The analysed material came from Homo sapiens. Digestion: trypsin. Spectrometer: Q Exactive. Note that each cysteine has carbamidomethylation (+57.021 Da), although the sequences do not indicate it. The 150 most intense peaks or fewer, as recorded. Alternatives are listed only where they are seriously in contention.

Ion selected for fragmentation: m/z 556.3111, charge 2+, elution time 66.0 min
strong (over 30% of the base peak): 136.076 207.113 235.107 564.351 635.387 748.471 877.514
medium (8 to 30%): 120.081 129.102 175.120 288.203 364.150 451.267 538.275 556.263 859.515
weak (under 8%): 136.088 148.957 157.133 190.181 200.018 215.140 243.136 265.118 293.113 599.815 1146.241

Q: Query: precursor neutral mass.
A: The value is 1110.608 Da, the product of (m/z − 1.00728) and 2.

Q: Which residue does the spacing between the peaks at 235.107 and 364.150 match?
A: Observed 129.043, residue mass 129.043, matched to glutamate (E).

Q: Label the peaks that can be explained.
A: 175.120 y1, 288.203 y2, 451.267 y3, 564.351 y4, 635.387 y5, 748.471 y6, 877.514 y7, 235.107 b2, 364.150 b3, 207.113 a2, 215.140 internal EL-28, 243.136 internal EL, 265.118 internal YE-28, 293.113 internal YE, 136.076 immonium Y

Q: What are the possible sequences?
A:
  AYELALYLR	very strong